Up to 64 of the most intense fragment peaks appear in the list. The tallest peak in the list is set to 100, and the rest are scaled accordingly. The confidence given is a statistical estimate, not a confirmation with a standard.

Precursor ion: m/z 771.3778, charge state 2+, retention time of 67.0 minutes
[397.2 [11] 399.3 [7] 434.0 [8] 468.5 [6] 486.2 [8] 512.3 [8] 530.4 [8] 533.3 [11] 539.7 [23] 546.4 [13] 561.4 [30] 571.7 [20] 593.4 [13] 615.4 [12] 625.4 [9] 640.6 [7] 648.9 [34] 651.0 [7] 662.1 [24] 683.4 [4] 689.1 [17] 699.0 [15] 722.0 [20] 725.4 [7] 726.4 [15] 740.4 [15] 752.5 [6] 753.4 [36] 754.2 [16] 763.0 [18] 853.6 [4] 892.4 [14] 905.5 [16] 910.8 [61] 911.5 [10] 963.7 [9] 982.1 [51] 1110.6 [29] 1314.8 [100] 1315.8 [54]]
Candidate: VQGFEAGTDDYIVK
Conf.: confident
PTMs: none
Chemical formula: C69H104N16O24
Calculated mass: 1540.7409 Da
Intensity explained: 50%
Bond coverage: 8 of 13
Organism: Bacillus subtilis
Observed mass: 1540.741 Da
Residues the ladder does not order: G3-F4, D10-K14
Fragment ions:
[397.2 [11](?) 399.3 [7](?) 434.0 [8](?) 468.5 [6](?) 486.2 [8](?) 512.3 [8](?) 530.4 [8](?) 533.3 [11](a5) 539.7 [23](?) 546.4 [13](?) 561.4 [30](b5) 571.7 [20](?) 593.4 [13](?) 615.4 [12](b6-NH3) 625.4 [9](?) 640.6 [7](?) 648.9 [34](y12-H2O²⁺) 651.0 [7](?) 662.1 [24](?) 683.4 [4](?) 689.1 [17](?) 699.0 [15](?) 722.0 [20](y13²⁺) 725.4 [7](?) 726.4 [15](?) 740.4 [15](?) 752.5 [6](y6) 753.4 [36](?) 754.2 [16](?) 763.0 [18](?) 853.6 [4](y7) 892.4 [14](?) 905.5 [16](b9) 910.8 [61](y8) 911.5 [10](?) 963.7 [9](y9-H2O) 982.1 [51](?) 1110.6 [29](y10) 1314.8 [100](y12) 1315.8 [54](y12+i)]

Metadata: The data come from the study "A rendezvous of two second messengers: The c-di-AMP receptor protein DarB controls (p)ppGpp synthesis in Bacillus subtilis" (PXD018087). Origin (species): Bacillus subtilis subsp. subtilis str. 168. Proteins were cut into peptides with trypsin. Which fragmentation method? CID. Expect fragment mass errors of up to 0.5 m/z.